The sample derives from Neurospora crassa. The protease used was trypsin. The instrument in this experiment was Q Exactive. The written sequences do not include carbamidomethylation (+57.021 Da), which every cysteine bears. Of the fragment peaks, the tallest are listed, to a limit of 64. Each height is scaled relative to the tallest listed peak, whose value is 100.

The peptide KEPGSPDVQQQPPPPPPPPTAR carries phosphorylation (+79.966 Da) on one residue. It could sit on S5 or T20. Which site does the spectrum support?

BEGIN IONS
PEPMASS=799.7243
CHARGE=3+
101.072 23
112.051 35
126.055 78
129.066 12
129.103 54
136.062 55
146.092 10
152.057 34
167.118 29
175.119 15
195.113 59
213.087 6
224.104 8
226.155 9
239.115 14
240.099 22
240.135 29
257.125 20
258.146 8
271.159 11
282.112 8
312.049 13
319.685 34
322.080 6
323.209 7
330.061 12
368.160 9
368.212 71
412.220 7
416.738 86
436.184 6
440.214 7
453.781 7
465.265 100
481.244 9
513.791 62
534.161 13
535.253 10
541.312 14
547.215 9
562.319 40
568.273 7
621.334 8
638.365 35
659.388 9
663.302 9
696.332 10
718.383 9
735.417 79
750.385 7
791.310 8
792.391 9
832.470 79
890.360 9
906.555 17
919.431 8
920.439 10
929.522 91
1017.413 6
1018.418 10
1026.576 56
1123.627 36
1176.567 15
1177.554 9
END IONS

The site is S5, that is, KEPGS[+79.9663]PDVQQQPPPPPPPPTAR. The site that agrees with y8^2 at 416.738, y9^2 at 465.265 and y9 at 929.522 is S5 and not T20.

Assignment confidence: secure
Fragment matches:
  175.119 y1
  541.312 y5
  271.159 y5^2
  638.365 y6
  319.685 y6^2
  735.417 y7
  368.212 y7^2
  832.470 y8
  416.738 y8^2
  929.522 y9
  465.265 y9^2
  1026.576 y10
  513.791 y10^2
  1123.627 y11
  562.319 y11^2
  258.146 b2
  412.220 b4
  890.360 b8
  1018.418 b9
  621.334 y6-NH3
  718.383 y7-NH3
  240.135 b2-H2O
  481.244 b5-H3PO4
  792.391 b8-H3PO4
  1176.567 b11-H3PO4
  167.118 internal PP-CO
  195.113 internal PP
  213.087 internal PD
  257.125 internal QQ
  322.080 internal PGS[+79.9663]
  440.214 internal PDVQ
  534.161 internal PGS[+79.9663]PD
  568.273 internal PDVQQ
  696.332 internal PDVQQQ
  101.072 immonium Q